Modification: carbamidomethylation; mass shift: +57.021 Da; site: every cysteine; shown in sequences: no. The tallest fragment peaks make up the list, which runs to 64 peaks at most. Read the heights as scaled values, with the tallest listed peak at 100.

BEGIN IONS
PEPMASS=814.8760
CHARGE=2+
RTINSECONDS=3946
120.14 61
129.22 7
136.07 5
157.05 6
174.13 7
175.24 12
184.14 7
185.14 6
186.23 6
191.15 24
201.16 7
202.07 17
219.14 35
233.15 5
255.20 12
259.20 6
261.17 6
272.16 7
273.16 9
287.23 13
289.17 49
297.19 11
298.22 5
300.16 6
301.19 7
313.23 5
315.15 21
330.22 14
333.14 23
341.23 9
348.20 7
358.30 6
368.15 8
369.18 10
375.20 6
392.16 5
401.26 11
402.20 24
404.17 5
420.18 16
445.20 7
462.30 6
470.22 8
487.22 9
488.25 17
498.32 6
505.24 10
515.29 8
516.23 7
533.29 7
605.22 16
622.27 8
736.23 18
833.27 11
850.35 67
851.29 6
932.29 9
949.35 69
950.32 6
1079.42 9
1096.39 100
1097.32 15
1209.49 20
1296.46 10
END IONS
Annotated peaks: 175.24 y1 +R, 289.17 y2 +N, 404.17 y3 +D, 622.27 y4 +W(diox), 736.23 y5 +N, 850.35 y6 +N, 949.35 y7 +V, 1096.39 y8 +F, 1209.49 y9 +L, 1296.46 y10 +S, 219.14 b2 +FA, 333.14 b3 +N, 420.18 b4 +S, 533.29 b5 +L, 157.05 y1-H2O, 272.16 y2-NH3, 833.27 y6-NH3, 932.29 y7-NH3, 1079.42 y8-NH3, 201.16 b2-H2O, 202.07 b2-NH3, 315.15 b3-H2O, 402.20 b4-H2O, 515.29 b5-H2O, 191.15 a2, 392.16 a4, 505.24 a5, 605.22 y4-NH3 or y9 2+, 851.29 y6 M+1, 950.32 y7 M+1, 1097.32 y8 M+1
Candidate: FANSLFVNNW(diox)DNR, 90%
Modified residues: dioxidation on W10
Calculated mass: 1627.7379 Da
Precursor error: -0.3 ppm
Matched intensity: 67%
Backbone bonds with an ion: 11 of 12

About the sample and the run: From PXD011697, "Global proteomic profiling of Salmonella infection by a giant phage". Organism(s): Salmonella phage SPN3US. Sample details: material: cells; medium: M9CA medium with glucose. Proteolytic enzyme: trypsin. Source instrument: Orbitrap Fusion Lumos. MS2 resolution: low (0.5 m/z tolerance).